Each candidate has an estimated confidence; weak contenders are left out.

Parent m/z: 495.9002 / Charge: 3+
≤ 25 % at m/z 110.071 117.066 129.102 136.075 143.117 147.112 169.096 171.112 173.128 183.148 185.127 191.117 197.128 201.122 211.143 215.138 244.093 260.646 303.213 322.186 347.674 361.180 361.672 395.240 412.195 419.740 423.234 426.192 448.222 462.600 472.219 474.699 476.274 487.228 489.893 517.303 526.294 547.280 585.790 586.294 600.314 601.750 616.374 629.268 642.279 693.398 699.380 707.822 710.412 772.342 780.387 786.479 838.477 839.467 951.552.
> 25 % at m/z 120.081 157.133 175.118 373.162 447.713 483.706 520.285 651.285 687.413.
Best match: ALVSLAEEDPTFR plus a calcium ion in place of two protons (+37.947 Da), site not determined
Assignment confidence: high
Peak assignments: 120.081 is immonium F; 157.133 is a(2)+; 175.118 is y(1)+; 185.127 is b(2)+; 260.646 is y(4)++; 322.186 is y(2)+; 423.234 is y(3)+; 472.219 is y(12)+++; 489.893 is precursor-H2O+++; 520.285 is y(4)+; 601.750 is y(10)++; 642.279 is y(11)-H2O++; 651.285 is y(11)++; 707.822 is y(12)++

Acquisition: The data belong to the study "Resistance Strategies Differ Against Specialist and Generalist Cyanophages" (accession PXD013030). Sample conditions: organism: Synechococcus; treatment: cyanophage infection. Protease for the digest: trypsin. MS/MS on Q Exactive, fragmentation by HCD.